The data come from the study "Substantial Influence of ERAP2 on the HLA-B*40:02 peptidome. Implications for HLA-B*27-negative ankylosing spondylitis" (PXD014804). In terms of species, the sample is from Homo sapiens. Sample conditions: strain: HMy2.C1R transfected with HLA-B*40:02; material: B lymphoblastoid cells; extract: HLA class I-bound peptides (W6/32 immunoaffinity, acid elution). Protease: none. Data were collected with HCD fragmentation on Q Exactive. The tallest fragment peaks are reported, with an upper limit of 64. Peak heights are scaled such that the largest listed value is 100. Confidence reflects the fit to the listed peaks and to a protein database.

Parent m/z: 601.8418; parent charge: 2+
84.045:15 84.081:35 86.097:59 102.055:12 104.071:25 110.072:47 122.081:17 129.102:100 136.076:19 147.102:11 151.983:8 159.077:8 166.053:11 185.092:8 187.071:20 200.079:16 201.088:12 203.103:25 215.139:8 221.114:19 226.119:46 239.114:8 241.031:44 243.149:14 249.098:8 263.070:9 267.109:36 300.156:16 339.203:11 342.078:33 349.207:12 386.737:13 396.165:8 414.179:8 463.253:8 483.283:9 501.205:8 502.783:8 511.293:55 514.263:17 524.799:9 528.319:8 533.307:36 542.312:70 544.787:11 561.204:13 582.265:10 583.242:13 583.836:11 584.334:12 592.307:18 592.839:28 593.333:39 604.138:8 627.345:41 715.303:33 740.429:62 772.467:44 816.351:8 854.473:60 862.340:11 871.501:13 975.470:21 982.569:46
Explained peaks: 221.114 [y2 +TT]; 349.207 [y3 +K]; 463.253 [y4 +N]; 514.263 [b4]; 627.345 [b5 +I]; 740.429 [b6 +L]; 854.473 [b7 +N]; 982.569 [b8 +K]; 542.312 [b9^2+ +T]; 102.055 [y1-18]; 203.103 [y2-18]; 533.307 [b9-18^2+]; 592.839 [precursor-18^2+]; 593.333 [precursor-17^2+]; 84.045 [imm E-18]; 84.081 [imm K-17]; 86.097 [imm L/I]
Candidates:
1. REVEILNKTT [0.99]
Modifications: none
Chemical formula: C51H91N15O18
Explained intensity: 40%